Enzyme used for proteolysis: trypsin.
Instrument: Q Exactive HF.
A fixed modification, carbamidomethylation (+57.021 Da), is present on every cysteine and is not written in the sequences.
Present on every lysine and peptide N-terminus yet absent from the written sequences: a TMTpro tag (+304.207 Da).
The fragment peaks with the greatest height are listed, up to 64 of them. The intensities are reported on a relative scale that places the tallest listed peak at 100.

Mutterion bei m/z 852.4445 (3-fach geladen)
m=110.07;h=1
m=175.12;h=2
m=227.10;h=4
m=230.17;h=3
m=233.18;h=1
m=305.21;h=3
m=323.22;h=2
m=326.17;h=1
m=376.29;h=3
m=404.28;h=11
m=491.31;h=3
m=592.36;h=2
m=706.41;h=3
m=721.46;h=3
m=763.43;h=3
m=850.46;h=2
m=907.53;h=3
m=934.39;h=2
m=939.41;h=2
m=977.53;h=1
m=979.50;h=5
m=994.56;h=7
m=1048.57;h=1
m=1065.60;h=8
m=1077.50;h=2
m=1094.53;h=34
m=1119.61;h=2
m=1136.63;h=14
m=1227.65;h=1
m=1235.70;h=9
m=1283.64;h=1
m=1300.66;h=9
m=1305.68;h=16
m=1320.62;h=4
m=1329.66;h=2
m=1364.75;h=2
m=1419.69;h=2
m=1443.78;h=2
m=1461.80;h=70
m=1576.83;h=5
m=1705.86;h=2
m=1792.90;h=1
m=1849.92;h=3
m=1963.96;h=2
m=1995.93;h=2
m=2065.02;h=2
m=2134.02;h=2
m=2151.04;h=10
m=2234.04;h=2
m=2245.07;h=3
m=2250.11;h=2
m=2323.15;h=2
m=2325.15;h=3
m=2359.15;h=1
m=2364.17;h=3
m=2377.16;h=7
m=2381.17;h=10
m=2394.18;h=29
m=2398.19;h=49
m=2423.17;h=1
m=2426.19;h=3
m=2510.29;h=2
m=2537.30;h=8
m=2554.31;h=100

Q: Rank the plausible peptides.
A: VSTNGSEDPEVAASGENKR
Conf.: secure

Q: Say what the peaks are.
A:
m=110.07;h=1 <unassigned>
m=175.12;h=2 <y1>
m=227.10;h=4 <internal-PE>
m=230.17;h=3 <unassigned>
m=233.18;h=1 <unassigned>
m=305.21;h=3 <intact tag>
m=323.22;h=2 <unassigned>
m=326.17;h=1 <internal-PEV>
m=376.29;h=3 <a1>
m=404.28;h=11 <b1>
m=491.31;h=3 <b2>
m=592.36;h=2 <b3>
m=706.41;h=3 <b4>
m=721.46;h=3 <y3>
m=763.43;h=3 <b5>
m=850.46;h=2 <b6>
m=907.53;h=3 <y5>
m=934.39;h=2 <unassigned>
m=939.41;h=2 <unassigned>
m=977.53;h=1 <y6-17>
m=979.50;h=5 <b7>
m=994.56;h=7 <y6>
m=1048.57;h=1 <y7-17>
m=1065.60;h=8 <y7>
m=1077.50;h=2 <b8-17>
m=1094.53;h=34 <b8>
m=1119.61;h=2 <y8-17>
m=1136.63;h=14 <y8>
m=1227.65;h=1 <unassigned>
m=1235.70;h=9 <y9>
m=1283.64;h=1 <unassigned>
m=1300.66;h=9 <unassigned>
m=1305.68;h=16 <unassigned>
m=1320.62;h=4 <b10>
m=1329.66;h=2 <unassigned>
m=1364.75;h=2 <y10>
m=1419.69;h=2 <b11>
m=1443.78;h=2 <y11-18>
m=1461.80;h=70 <y11>
m=1576.83;h=5 <y12>
m=1705.86;h=2 <y13>
m=1792.90;h=1 <y14>
m=1849.92;h=3 <y15>
m=1963.96;h=2 <y16>
m=1995.93;h=2 <unassigned>
m=2065.02;h=2 <y17>
m=2134.02;h=2 <y18-18>
m=2151.04;h=10 <unassigned>
m=2234.04;h=2 <unassigned>
m=2245.07;h=3 <unassigned>
m=2250.11;h=2 <unassigned>
m=2323.15;h=2 <unassigned>
m=2325.15;h=3 <unassigned>
m=2359.15;h=1 <unassigned>
m=2364.17;h=3 <b18-17>
m=2377.16;h=7 <unassigned>
m=2381.17;h=10 <unassigned>
m=2394.18;h=29 <unassigned>
m=2398.19;h=49 <unassigned>
m=2423.17;h=1 <unassigned>
m=2426.19;h=3 <unassigned>
m=2510.29;h=2 <unassigned>
m=2537.30;h=8 <unassigned>
m=2554.31;h=100 <unassigned>